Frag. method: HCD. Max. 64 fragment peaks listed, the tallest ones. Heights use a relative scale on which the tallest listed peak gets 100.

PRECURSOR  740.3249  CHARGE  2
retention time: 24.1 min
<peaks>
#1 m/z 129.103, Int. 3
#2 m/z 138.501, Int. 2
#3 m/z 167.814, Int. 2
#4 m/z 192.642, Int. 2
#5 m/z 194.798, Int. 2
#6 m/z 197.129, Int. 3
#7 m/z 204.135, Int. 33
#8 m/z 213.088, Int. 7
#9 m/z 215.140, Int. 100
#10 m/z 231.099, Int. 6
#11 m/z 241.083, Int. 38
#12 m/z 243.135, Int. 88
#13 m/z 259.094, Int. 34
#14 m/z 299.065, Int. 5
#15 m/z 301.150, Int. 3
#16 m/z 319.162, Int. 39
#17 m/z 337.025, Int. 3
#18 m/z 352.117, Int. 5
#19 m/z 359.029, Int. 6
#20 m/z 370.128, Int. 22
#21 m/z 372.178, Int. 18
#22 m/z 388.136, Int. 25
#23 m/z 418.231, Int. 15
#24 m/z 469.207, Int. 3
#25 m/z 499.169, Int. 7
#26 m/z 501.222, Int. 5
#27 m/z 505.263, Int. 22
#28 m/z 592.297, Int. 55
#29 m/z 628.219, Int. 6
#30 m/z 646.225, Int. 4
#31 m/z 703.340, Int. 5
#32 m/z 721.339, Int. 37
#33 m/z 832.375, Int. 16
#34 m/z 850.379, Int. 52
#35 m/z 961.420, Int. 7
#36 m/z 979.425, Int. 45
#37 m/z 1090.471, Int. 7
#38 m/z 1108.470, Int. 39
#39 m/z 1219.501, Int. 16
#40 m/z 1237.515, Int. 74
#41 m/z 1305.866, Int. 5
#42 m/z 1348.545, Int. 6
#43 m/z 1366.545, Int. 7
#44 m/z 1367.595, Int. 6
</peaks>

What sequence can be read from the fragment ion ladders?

Precursor m/z 740.3249 at 2+ works out to 1478.635 Da neutral mass.

From a start of water plus a proton (19.018), the y ions read from the C-terminal end:
y2 204.135: +185.117 = tentatively G + K, order unknown
y3 319.162: +115.027 = D
y4 418.231: +99.069 = V
y5 505.263: +87.032 = S
y6 592.297: +87.034 = S
y7 721.339: +129.042 = E
y8 850.379: +129.040 = E
y9 979.425: +129.046 = E
y10 1108.470: +129.045 = E
y11 1237.515: +129.045 = E
y12 1366.545: +129.030 = E
Taking the last y ion from MH+ leaves 113.10 = L/I

b series | from N-terminus | start H+ (1.007):
b2 243.135: +242.128 = tentatively E + L/I, or K + N, order unknown
b3 372.178: +129.043 = E
b4 501.222: +129.044 = E

Partial sequence: LEEEEEESSVD[185.117 Da]. I and L are not distinguished.

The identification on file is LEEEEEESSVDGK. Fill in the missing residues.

The gap of 185.117 is GK, calculated 185.116.
Total: 1478.626 Da calculated, 1478.635 Da from the precursor.

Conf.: 99%
Assigned peaks:
129.10: y1-H2O+
204.14: y2+
215.14: a2+
231.10: int(EE-CO)
241.08: int(EE-H2O)
243.14: b2+
259.09: int(EE)
301.15: y3-H2O+
319.16: y3+
370.13: int(EEE-H2O)
372.18: b3+
388.14: int(EEE)
418.23: y4+
501.22: b4+
505.26: y5+
592.30: y6+
721.34: y7+
832.38: y8-H2O+
850.38: y8+
961.42: y9-H2O+
979.43: y9+
1108.47: y10+
1219.50: y11-H2O+
1237.52: y11+
1348.55: y12-H2O+
1366.55: y12+